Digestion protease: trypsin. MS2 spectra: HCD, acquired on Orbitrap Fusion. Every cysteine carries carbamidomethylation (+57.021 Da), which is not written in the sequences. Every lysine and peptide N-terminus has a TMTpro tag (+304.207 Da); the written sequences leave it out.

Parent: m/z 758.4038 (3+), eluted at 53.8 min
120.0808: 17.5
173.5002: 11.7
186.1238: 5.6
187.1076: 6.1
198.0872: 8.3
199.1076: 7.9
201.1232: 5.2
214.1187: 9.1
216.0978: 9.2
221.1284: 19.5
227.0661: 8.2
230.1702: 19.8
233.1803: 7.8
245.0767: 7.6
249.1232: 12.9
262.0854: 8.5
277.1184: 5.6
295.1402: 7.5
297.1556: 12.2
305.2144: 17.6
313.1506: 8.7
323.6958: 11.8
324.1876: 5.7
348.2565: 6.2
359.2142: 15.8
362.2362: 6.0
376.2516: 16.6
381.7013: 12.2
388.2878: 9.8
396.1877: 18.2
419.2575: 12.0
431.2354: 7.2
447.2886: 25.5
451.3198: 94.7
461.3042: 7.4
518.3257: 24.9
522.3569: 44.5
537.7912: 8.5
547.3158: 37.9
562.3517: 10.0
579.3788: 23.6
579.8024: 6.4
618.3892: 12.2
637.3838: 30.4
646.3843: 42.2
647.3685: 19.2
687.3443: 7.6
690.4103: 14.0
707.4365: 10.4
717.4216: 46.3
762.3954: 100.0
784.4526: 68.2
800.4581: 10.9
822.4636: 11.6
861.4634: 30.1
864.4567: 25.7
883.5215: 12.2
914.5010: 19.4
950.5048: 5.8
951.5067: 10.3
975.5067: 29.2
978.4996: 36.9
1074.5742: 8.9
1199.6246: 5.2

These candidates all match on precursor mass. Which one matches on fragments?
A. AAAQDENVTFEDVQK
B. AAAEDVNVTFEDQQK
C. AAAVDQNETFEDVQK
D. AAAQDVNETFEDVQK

Option B.

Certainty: 0.99
Ions assigned: 120.0808 = imm F, 305.2144 = intact tag, 348.2565 = a(1), 376.2516 = b(1), 447.2886 = b(2), 451.3198 = y(1), 518.3257 = b(3), 562.3517 = y(2)-NH3, 579.3788 = y(2), 647.3685 = b(4), 690.4103 = y(3)-NH3, 707.4365 = y(3), 762.3954 = b(5), 822.4636 = y(4), 861.4634 = b(6), 951.5067 = y(5), 975.5067 = b(7), 1074.5742 = b(8), 1199.6246 = y(7)